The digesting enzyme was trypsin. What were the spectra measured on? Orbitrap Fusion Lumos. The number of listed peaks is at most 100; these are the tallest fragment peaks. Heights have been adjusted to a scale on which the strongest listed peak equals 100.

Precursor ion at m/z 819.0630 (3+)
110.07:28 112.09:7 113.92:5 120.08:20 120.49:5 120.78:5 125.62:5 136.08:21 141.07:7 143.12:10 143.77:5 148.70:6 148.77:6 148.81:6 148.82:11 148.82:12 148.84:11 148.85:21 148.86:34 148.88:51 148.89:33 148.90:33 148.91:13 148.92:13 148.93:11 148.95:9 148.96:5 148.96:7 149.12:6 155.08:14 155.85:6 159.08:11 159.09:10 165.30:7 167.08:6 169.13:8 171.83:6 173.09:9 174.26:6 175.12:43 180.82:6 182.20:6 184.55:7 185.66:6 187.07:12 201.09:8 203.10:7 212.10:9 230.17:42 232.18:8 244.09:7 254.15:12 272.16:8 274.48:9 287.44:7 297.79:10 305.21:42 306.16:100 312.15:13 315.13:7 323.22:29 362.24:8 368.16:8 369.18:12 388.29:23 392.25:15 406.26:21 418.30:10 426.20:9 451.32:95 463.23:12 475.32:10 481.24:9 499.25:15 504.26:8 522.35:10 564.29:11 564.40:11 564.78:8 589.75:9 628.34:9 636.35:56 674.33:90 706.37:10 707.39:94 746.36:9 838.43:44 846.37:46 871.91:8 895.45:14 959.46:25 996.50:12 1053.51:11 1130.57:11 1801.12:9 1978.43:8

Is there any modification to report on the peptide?
Yes, specifically a TMTpro tag on the N-terminus.

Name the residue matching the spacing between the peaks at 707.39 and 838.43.
Peak-to-peak difference 131.04; matches methionine (M), residue mass 131.04.

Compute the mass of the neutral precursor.
First m/z − 1.00728, then × 3: 2454.167 Da.

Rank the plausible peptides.
[TMTpro]-TTEAMGTGSGEGLLGDGPVDMR
Estimated confidence: 99%

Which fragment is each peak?
y(2) at 306.16, b(4) at 707.39, y(6) at 674.33, b(3) at 636.35, y(8) at 846.37, b(5) at 838.43, y(1) at 175.12, tag ion at 305.21, y(9) at 959.46, b(1) at 406.26, b(6) at 895.45, internal PVD at 312.15, internal DGPV at 369.18, b(7) at 996.50, internal GPV at 254.15, b(8) at 1053.51, imm. R-17 at 112.09, internal GEG at 244.09

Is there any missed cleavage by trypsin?
None were missed.

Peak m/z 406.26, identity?
The peak at m/z 406.26 is assigned to b(1), which represents the first residue (T), charge 1+.